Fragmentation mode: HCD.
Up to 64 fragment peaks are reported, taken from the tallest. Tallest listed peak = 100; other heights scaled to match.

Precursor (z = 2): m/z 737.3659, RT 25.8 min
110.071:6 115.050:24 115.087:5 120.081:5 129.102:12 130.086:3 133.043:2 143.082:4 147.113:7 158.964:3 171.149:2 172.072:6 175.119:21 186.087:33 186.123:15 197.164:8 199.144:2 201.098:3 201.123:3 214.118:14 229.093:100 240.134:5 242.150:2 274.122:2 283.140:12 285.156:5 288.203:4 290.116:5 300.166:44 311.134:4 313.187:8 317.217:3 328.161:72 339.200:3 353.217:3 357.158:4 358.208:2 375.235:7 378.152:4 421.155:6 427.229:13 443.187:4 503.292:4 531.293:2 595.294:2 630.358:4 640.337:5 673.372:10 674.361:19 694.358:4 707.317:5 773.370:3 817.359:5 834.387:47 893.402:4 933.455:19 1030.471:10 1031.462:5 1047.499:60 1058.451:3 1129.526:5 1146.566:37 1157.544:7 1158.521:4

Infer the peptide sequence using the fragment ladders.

Precursor: m/z 737.3659; charge: 2+; neutral mass: 1472.717 Da.

The y series is read from the C-terminus and starts from water plus a proton (19.018):
y1 175.119: +156.101 = R
y2 288.203: +113.084 = L/I
y3 375.235: +87.032 = S
y4 503.292: +128.057 = Q
y6 674.361: +171.069 = a gap that fits G + N (order open)
y7 834.387: +160.026 = C(+57.02)
y8 933.455: +99.068 = V
y9 1047.499: +114.044 = N
y10 1146.566: +99.067 = V
From: last y ion; to: whole peptide (MH+); difference: 327.16 = a stretch of undetermined residues

Here is the b series, read from the N-terminus and starting from a proton (1.007):
b 115.050: +114.043 = possibly N, or G + G
b 229.093: +114.043 = N
b 328.161: +99.068 = V
b 427.229: +99.068 = V
b 640.337: +213.108 = a gap that fits G + R, or N + V (order open)

So far the sequence reads <114.043>NVVNVC(cam)<171.069>QSLR, with masses in place of the unread parts. Any L could be I.

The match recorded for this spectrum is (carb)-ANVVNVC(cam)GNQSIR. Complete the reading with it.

Gap 114.043 -> (carb)-A (114.043)
Gap 171.069 -> GN (171.064)
Peptide mass: 1472.715 Da (calculated).

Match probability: 0.99
Annotation: y1 +R at 175.119, y2 +I at 288.203, y3 +S at 375.235, y4 +Q at 503.292, y6 +GN at 674.361, y7 +C(cam) at 834.387, y8 +V at 933.455, y9 +N at 1047.499, y10 +V at 1146.566, b1 +(carb)-A at 115.050, b2 +N at 229.093, b3 +V at 328.161, b4 +V at 427.229, b6 +NV at 640.337, y3-NH3 at 358.208, y7-NH3 at 817.359, y9-NH3 at 1030.471, b3-NH3 at 311.134, a2 at 201.098, a3 at 300.166, int VV-CO at 171.149, int GN at 172.072, int NV-CO at 186.123, int VV at 199.144, int SI at 201.123, int NV at 214.118, int NVV at 313.187, imm(C(cam)) at 133.043